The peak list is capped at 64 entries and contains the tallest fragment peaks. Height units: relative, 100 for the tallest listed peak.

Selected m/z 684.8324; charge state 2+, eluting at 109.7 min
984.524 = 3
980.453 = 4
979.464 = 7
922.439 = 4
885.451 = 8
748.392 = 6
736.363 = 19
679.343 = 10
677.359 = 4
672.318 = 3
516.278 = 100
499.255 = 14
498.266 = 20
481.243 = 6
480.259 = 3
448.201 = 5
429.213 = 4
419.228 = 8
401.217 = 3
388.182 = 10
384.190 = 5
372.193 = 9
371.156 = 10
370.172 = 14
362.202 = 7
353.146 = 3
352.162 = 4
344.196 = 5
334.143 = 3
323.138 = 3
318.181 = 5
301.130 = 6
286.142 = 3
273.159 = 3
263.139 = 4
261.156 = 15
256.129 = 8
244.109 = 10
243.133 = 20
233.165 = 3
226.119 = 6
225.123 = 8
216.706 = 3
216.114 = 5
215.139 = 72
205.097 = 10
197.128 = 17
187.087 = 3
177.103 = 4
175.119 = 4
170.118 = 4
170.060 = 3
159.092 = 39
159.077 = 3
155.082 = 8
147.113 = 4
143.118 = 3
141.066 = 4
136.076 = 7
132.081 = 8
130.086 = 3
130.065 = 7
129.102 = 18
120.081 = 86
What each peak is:
147.11 → y1 +K
261.16 → y2 +N
362.20 → y3 +T
419.23 → y4 +G
516.28 → y5 +P
679.34 → y6 +Y
736.36 → y7 +G
922.44 → y8 +W
979.46 → y9 +G
243.13 → b2 +EL
129.10 → y1-H2O
130.09 → y1-NH3
344.20 → y3-H2O
401.22 → y4-H2O
498.27 → y5-H2O
499.26 → y5-NH3
225.12 → b2-H2O
372.19 → b3-H2O
429.21 → b4-H2O
672.32 → b6-H2O
215.14 → a2
141.07 → int. GT-H2O
155.08 → int. PG
159.08 → int. GT
216.11 → int. GW-CO
244.11 → int. GW
256.13 → int. PGT
301.13 → int. GWG
370.17 → int. PGTN
448.20 → int. FGWG
120.08 → imm F
136.08 → imm Y
159.09 → imm W
Possible peptides:
1. ELFGWGYPGTNK (99%)
Molecular formula: C65H89N15O18 | Monoisotopic mass: 1367.6510 Da | Bond coverage: 10 of 11 | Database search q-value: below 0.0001 | Protein match: Na(+)-translocating NADH-quinone reductase subunit A (nqrA, B4EUT4) | Taxon: Proteus mirabilis
Likely co-fragmented peptide: FGIVEGLM[Oxidation]TTVHATTATQR (3+, m/z 683.69): y1 175.12, b2 205.10, b3 318.18, y6 677.36, y7 748.39, y8 885.45, y9 984.52

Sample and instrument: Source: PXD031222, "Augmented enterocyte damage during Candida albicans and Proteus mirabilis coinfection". Species listed for the study: Candida albicans and Proteus mirabilis HI4320. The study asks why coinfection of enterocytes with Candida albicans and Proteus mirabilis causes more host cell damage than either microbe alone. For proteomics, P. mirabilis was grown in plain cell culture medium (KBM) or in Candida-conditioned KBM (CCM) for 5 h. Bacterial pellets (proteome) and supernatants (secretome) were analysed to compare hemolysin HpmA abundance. The sample: strain: HI4320; medium: KBM cell culture medium; treatment: none (unconditioned medium); time: 5 h. Digested with trypsin. Instrument of acquisition: Q Exactive HF.